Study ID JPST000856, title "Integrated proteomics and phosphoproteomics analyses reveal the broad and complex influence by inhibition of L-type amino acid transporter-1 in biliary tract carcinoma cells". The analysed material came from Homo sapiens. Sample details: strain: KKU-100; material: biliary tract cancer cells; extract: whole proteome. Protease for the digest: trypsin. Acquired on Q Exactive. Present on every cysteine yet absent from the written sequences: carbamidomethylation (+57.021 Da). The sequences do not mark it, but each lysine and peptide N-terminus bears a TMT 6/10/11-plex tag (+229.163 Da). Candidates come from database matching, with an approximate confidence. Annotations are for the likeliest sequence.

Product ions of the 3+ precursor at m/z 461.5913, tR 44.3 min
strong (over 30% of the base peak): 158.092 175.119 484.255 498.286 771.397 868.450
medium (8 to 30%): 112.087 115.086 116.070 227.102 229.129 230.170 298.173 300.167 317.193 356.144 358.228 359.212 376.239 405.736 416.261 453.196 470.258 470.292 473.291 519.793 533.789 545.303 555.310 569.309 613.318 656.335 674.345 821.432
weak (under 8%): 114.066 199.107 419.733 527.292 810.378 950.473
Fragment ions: y1 at 175.119 | y3 at 317.193 | y4 at 416.261 | y5 at 545.303 | y6 at 674.345 | y7 at 771.397 | y8 at 868.450 | b1 at 359.212 | b5 2+ at 419.733 | b6 2+ at 484.255 | b7 2+ at 533.789 | b8 2+ at 569.309 | y1-NH3 at 158.092 | y2-NH3 at 229.129 | y3-NH3 at 300.167 | y5-H2O at 527.292 | y6-H2O at 656.335 | b2-NH3 at 498.286 | b3-NH3 2+ at 298.173 | b5-NH3 at 821.432 | b6-NH3 at 950.473 | internal PE-CO at 199.107 | internal PE at 227.102 | internal PEE at 356.144 | internal PPEE at 453.196 | imm. R-NH3 at 112.087 | intact tag at 230.170
Sequence: ERPPEEVAAR (0.99)
Explained intensity: 77%; Cleavages seen: 9 of 9; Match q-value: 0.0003; Neutral mass: 1381.752 Da